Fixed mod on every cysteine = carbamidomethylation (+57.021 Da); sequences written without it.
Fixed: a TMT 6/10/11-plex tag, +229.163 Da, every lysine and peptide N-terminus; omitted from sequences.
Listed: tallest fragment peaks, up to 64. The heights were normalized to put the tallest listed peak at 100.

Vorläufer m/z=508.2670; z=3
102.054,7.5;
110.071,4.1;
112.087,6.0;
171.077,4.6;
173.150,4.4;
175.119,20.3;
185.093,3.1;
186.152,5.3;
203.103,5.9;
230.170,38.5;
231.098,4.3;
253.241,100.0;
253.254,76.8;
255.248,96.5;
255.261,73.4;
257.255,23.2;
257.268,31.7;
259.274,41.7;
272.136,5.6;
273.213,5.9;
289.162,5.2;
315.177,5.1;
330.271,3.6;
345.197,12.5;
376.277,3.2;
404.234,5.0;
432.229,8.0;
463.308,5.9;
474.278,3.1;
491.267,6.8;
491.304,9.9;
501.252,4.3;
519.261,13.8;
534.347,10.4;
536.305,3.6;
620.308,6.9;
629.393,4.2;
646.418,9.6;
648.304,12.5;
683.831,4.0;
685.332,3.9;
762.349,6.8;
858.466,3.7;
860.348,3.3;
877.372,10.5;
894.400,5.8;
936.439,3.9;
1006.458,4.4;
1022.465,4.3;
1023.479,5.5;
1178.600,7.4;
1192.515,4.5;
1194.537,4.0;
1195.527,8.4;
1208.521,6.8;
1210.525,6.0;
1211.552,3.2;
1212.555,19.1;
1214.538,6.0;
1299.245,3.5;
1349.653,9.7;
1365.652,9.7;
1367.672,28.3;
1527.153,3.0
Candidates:
1. DSSENDKNR (near certain, 99%)
Mods: only the fixed ones
Theoretical neutral mass: 1521.7789 Da
Mass error: +0.2 ppm
Bonds covered: 8 of 8
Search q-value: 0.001
From protein: Nuclear speckle splicing regulatory protein 1 N-terminal domain-containing protein (MGAL_10B092360A, A0A8B6CW88)
Location: 565-573
Taxon: Mytilus galloprovincialis
Residues whose order the peaks leave open: none
Fragment annotation: 102.054 (E immonium), 112.087 (R-NH3 immonium), 175.119 (y(1)), 230.170 (whole tag), 272.136 (y(2)-NH3), 289.162 (y(2)), 345.197 (b(1)), 404.234 (a(2)), 432.229 (b(2)), 491.267 (a(3)), 501.252 (b(3)-H2O), 519.261 (b(3)), 620.308 (a(4)), 629.393 (y(3)-NH3), 646.418 (y(3)), 648.304 (b(4)), 762.349 (b(5)), 858.466 (y(5)-NH3), 860.348 (b(6)-NH3), 877.372 (b(6)), 1178.600 (y(8))

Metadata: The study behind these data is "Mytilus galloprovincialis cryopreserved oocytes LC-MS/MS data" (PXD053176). Material from Mytilus galloprovincialis was analysed. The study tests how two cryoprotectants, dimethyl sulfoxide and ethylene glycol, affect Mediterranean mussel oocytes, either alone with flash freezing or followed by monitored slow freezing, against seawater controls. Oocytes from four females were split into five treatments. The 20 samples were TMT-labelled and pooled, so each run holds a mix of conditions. Proteins were digested with trypsin. Spectrometer: LTQ Orbitrap Elite.